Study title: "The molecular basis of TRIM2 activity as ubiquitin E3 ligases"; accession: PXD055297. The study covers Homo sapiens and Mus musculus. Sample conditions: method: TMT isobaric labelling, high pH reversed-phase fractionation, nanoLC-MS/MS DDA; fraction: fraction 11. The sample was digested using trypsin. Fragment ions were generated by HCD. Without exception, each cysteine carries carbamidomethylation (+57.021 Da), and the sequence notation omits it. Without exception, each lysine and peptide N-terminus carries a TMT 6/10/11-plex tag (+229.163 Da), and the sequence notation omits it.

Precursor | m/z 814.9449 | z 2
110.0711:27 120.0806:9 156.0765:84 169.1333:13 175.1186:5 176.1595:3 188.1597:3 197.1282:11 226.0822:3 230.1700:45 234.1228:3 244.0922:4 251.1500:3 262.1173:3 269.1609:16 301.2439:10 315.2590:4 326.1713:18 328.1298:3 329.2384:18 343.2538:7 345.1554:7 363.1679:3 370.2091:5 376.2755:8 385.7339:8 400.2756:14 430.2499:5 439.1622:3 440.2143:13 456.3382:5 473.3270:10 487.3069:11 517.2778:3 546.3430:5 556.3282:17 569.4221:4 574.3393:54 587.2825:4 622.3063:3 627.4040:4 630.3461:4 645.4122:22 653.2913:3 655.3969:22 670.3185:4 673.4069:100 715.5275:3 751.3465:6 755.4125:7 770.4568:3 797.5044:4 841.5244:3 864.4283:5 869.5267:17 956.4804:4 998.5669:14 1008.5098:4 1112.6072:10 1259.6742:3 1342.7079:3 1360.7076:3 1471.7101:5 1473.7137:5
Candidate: VASSVPVENFTIH [99%]
Modifications: only the fixed ones
Theoretical neutral mass: 1627.8773 Da
Error: -1.2 ppm
Intensity explained: 82%
Backbone bonds with an ion: 12 of 12
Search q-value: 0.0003
Termini: one end was not made by the enzyme
Labelled peaks:
m/z 673.4069: b5
m/z 156.0765: y1
m/z 574.3393: b4
m/z 230.1700: cleaved tag
m/z 110.0711: immonium H
m/z 645.4122: a5
m/z 655.3969: b5-H2O
m/z 326.1713: internal PVE
m/z 329.2384: b1
m/z 869.5267: b7
m/z 556.3282: b4-H2O
m/z 269.1609: y2
m/z 400.2756: b2
m/z 998.5669: b8
m/z 440.2143: internal PVEN
m/z 169.1333: internal VP-CO
m/z 197.1282: internal VP
m/z 487.3069: b3
m/z 1112.6072: b9
m/z 301.2439: a1
m/z 120.0806: immonium F
m/z 345.1554: internal NFT-H2O
m/z 546.3430: a4
m/z 370.2091: y3
m/z 244.0922: internal EN
m/z 587.2825: internal PVENF
m/z 956.4804: y8
m/z 226.0822: internal EN-H2O
m/z 770.4568: b6
m/z 251.1500: y2-H2O
m/z 1259.6742: b10
m/z 1342.7079: b11-H2O
m/z 262.1173: internal NF
m/z 517.2778: y4
m/z 363.1679: internal NFT
m/z 234.1228: internal NF-CO